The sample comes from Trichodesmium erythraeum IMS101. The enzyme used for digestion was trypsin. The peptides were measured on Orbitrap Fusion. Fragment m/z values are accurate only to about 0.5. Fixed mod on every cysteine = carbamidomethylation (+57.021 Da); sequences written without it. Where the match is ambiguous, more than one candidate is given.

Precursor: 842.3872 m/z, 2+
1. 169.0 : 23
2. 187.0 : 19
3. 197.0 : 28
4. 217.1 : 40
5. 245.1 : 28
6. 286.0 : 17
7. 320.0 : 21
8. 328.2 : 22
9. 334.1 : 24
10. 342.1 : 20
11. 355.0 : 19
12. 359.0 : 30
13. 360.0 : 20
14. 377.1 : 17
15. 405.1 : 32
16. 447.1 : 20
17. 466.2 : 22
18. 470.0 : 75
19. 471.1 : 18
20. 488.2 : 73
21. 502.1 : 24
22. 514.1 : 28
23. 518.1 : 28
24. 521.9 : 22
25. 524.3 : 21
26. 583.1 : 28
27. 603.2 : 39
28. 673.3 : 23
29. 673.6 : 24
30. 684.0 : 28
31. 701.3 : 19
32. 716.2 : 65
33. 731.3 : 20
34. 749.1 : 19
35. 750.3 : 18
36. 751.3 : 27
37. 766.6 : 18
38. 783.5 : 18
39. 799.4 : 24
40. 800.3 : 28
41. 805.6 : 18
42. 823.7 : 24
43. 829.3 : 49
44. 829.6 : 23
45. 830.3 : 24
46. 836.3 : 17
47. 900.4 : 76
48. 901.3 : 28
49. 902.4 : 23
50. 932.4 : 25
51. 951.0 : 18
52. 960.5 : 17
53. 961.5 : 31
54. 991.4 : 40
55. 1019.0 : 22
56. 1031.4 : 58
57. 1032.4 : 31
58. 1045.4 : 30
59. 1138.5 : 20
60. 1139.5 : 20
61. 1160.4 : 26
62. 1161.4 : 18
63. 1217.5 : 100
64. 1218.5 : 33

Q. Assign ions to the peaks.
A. 359.0 -> y3, 488.2 -> y4, 603.2 -> y5, 716.2 -> y6, 829.3 -> y7, 900.4 -> y8, 1031.4 -> y9, 1160.4 -> y10, 1217.5 -> y11, 320.0 -> b3, 342.1 -> y3-NH3, 901.3 -> y8 isotope, 1032.4 -> y9 isotope, 1161.4 -> y10 isotope, 1218.5 -> y11 isotope

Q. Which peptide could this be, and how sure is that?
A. GDFFGEMAILDESPR [0.99]

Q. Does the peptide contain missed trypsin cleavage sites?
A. No missed sites.